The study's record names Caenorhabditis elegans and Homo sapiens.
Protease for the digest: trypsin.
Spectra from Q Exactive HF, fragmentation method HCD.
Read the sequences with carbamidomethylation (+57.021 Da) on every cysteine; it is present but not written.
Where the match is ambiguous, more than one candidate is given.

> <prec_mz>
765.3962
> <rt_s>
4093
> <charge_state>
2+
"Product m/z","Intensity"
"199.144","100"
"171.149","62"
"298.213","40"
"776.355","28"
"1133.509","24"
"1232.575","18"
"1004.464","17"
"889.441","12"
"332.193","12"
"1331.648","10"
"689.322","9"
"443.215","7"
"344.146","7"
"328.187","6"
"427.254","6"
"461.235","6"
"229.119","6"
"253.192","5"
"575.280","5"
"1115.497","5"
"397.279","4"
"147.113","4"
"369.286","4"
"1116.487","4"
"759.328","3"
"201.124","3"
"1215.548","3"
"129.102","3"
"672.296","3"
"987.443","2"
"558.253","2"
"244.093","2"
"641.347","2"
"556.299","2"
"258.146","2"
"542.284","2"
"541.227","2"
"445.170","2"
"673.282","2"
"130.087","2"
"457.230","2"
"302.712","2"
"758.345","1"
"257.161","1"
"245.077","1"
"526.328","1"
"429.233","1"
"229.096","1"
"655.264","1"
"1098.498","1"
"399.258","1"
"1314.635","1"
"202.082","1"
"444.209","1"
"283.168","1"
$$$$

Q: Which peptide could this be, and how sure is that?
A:
1. VVVVEDISNNEGQK	99%

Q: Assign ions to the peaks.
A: 199.144 is b(2), 171.149 is a(2), 298.213 is b(3), 776.355 is y(7), 1133.509 is y(10), 1232.575 is y(11), 1004.464 is y(9), 889.441 is y(8), 332.193 is y(3), 1331.648 is y(12), 689.322 is y(6), 443.215 is int VVED, 344.146 is int VED, 328.187 is int VVE, 427.254 is int VVVE, 461.235 is y(4), 229.119 is int VE, 575.280 is y(5), 1115.497 is y(10)-H2O, 397.279 is b(4), 147.113 is y(1), 369.286 is a(4), 1116.487 is y(10)-NH3, 759.328 is y(7)-NH3, 201.124 is int IS, 1215.548 is y(11)-NH3, 129.102 is y(1)-H2O, 672.296 is y(6)-NH3, 987.443 is y(9)-NH3, 558.253 is y(5)-NH3, 244.093 is int NE, 641.347 is b(6), 258.146 is y(2)-NH3, 445.170 is int SNNE, 130.087 is y(1)-NH3, 457.230 is int VEDI, 758.345 is y(7)-H2O, 257.161 is y(2)-H2O, 245.077 is int ED, 526.328 is b(5), 229.096 is int NN, 202.082 is int SN, 444.209 is y(4)-NH3

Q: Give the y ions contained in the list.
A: y1, y3, y4, y5, y6, y7, y8, y9, y10, y11 and y12.

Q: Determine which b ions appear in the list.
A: b2, b3, b4, b5 and b6.

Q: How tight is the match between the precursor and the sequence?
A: Computed m/z 765.3939, giving +3.0 ppm error.

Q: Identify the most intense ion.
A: For m/z 199.144, the assignment is b(2): the first 2 residues (VV), charge 1+.